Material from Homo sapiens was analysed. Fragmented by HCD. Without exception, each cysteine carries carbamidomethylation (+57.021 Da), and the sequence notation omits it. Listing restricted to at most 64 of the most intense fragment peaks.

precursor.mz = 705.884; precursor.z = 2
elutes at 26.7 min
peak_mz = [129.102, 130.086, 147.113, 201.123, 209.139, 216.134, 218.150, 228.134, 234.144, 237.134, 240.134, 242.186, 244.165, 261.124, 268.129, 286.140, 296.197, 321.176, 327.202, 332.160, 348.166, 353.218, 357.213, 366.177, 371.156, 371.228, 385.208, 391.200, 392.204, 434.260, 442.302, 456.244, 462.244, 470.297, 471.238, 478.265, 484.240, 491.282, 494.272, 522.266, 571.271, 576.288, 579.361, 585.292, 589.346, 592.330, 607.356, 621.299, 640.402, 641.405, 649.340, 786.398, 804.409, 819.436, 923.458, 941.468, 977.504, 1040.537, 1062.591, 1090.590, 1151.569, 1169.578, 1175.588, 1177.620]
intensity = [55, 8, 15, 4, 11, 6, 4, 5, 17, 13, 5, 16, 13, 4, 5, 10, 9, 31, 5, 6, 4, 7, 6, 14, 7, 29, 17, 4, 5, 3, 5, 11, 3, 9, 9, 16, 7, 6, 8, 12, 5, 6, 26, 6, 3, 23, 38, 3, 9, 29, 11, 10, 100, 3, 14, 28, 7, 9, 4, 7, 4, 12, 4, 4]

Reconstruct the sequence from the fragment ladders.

The 2+ precursor at m/z 705.884 corresponds to a neutral mass of 1409.753 Da.

Here is the y series, read from the C-terminus and starting from water plus a proton (19.018):
y1 147.113: +128.095 = K
y2 234.144: +87.031 = S
y3 321.176: +87.032 = S
y4 434.260: +113.084 = L/I
y5 491.282: +57.022 = G
y6 592.330: +101.048 = T
y8 804.409: +212.079 = tentatively D + P, order unknown
y9 941.468: +137.059 = H
y10 1040.537: +99.069 = V
y11 1169.578: +129.041 = a mass that would fit E
Taking the last y ion from MH+ leaves 241.18 = tentatively K + L/I, order unknown

The b ions, taken from the N-terminus, build up from a proton (1.007):
b2 242.186: +241.179 = tentatively K + L/I, order unknown
b3 371.228: +129.042 = a mass that would fit E
b4 470.297: +99.069 = V
b5 607.356: +137.059 = H
b7 819.436: +212.080 = tentatively D + P, order unknown
b9 977.504: +158.068 = tentatively A + S, or G + T, order unknown
b10 1090.590: +113.086 = L/I
b11 1177.620: +87.030 = S
From the last b ion to the whole peptide (MH+, less water): 215.13 = tentatively K + S, order unknown

Result: (241.179 Da)(129.042 Da)VH(212.080 Da)TGLSSK, incomplete where a mass is shown. Any L could be I.

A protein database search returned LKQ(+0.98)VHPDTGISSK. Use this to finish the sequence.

241.179 Da is LK, whose residues add up to 241.179.
129.042 Da is Q(+0.98), whose residues add up to 129.043.
212.080 Da is PD, whose residues add up to 212.080.
Calculated mass 1409.751 Da; observed 1409.753 Da.

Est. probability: 99%
Peak labels: 804.409: y8, 129.102: y1-H2O, 607.356: b5, 321.176: y3, 371.228: b3, 941.468: y9, 579.361: a5, 592.330: y6, 234.144: y2, 242.186: b2, 147.113: y1, 366.177: internal Q(+0.98)VH, 923.458: y9-H2O, 237.134: internal VH, 1169.578: y11, 209.139: internal VH-CO, 649.340: y12++, 786.398: y8-H2O, 471.238: y9++, 1040.537: y10, 470.297: b4, 494.272: internal KQ(+0.98)VH, 130.086: y1-NH3, 977.504: b9, 484.240: internal PDTGI, 353.218: b3-H2O, 371.156: internal PDTG, 1090.590: b10, 585.292: y11++, 576.288: y11-H2O++, 216.134: y2-H2O, 491.282: y5, 357.213: internal KQ(+0.98)V, 442.302: a4, 571.271: internal PDTGIS, 1151.569: y11-H2O, 1062.591: a10, 201.123: internal IS, 1177.620: b11, 589.346: b5-H2O, 434.260: y4, 819.436: b7